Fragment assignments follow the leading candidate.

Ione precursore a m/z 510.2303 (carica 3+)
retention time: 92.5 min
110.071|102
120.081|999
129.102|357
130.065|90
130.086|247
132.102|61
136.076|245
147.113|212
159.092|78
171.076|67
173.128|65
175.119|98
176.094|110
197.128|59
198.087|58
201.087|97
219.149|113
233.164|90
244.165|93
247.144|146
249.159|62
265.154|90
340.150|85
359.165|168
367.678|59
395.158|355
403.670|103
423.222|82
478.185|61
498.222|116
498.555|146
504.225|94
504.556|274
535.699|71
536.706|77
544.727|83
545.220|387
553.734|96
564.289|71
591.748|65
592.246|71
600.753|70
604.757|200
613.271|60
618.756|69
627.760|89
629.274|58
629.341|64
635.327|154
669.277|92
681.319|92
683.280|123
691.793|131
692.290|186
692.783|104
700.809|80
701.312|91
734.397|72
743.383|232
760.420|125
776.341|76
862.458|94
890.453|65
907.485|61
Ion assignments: 147.11 is y1+ +K; 423.22 is y3+ +FE; 600.75 is y9++; 700.81 is y11++ +SI; 129.10 is y1-H2O+; 130.09 is y1-NH3+; 478.19 is y7-H2O++; 535.70 is y8-NH3++; 591.75 is y9-H2O++; 592.25 is y9-NH3++; 691.79 is y11-H2O++; 692.29 is y11-NH3++; 198.09 is b2-H2O+; 504.23 is precursor-H2O+++; 504.56 is precursor-NH3+++; 120.08 is imm(F); 159.09 is imm(W); 701.31 is y11++ 13C
ID: QSIINPDWNFEK with a calcium ion in place of two protons (+37.947 Da); the site is not settled - doubtful, 30%

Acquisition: In terms of species, the sample is from Bos taurus. Enzyme used for proteolysis: trypsin. These are HCD spectra acquired on Orbitrap Exploris 480.